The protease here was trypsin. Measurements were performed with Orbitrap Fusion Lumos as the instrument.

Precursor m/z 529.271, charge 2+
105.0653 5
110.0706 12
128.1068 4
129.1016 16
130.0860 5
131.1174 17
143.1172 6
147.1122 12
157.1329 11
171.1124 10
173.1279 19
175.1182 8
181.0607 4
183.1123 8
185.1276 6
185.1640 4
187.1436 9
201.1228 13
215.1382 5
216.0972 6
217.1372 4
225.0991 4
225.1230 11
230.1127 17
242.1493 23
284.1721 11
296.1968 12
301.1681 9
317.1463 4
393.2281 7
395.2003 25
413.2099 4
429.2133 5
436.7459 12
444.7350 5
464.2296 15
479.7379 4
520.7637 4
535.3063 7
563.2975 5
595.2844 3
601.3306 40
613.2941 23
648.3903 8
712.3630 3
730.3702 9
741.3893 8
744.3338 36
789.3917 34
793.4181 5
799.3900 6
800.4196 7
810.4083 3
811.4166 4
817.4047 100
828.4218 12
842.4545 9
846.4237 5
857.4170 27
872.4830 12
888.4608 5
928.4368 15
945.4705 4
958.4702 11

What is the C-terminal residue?
The residue is lysine (K).

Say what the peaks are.
y1 at 147.11 | y2 at 284.17 | y3 at 413.21 | y5 at 613.29 | y6 at 744.33 | y7 at 857.42 | y7++ at 429.21 | y8 at 958.47 | y8++ at 479.74 | b2 at 201.12 | y1-H2O at 129.10 | y1-NH3 at 130.09 | y3-H2O at 395.20 | y5-H2O at 595.28 | b2-H2O at 183.11 | b3-H2O at 296.20 | a2 at 173.13 | prec-NH3++ at 520.76 | immonium H at 110.07

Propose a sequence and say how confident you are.
VTLMAEEHK (99%)

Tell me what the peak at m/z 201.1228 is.
At m/z 201.1228: b2, corresponding to the first 2 residues (VT), charge 1+.